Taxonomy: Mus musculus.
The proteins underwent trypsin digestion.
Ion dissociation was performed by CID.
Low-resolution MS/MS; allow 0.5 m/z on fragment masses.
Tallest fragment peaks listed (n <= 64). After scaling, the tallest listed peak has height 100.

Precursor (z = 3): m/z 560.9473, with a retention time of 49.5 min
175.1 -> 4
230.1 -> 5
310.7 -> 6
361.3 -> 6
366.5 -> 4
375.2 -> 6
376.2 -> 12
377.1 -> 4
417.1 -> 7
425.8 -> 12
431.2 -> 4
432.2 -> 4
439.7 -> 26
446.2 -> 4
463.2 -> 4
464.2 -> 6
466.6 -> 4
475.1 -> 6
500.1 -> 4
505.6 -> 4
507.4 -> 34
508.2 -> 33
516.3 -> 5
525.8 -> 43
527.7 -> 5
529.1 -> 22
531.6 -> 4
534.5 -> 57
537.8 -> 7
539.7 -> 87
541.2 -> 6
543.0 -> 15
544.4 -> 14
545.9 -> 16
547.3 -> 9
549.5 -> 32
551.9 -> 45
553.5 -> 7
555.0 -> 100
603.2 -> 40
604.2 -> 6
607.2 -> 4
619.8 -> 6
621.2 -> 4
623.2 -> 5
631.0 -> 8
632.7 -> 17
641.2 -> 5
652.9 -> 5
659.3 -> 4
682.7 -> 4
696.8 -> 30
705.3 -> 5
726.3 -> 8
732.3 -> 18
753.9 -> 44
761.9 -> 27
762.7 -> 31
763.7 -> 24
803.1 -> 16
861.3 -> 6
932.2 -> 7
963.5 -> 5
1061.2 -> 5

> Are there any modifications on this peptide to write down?
Yes, it has a TMT 6/10/11-plex tag on the N-terminus.

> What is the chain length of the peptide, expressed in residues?
Residues: 11.

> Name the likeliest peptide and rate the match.
[TMT6plex]-FSREEAEWQNR
Probability correct: 99%

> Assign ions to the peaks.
[(175.1, "y1+"), (310.7, "b3++"), (375.2, "b4++"), (417.1, "y3+"), (439.7, "b5++"), (446.2, "b2-H2O+"), (464.2, "b2+"), (475.1, "b6++"), (539.7, "b7++"), (555.0, "p-H2O+++"), (603.2, "y4+"), (604.2, "y4+ isotope"), (632.7, "b8++"), (652.9, "y10++"), (696.8, "b9++"), (732.3, "y5+"), (753.9, "b10++"), (803.1, "y6+"), (932.2, "y7+")]

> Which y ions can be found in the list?
y1, y3, y4, y5, y6, y7 and y10.

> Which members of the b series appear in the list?
b2, b3, b4, b5, b6, b7, b8, b9 and b10.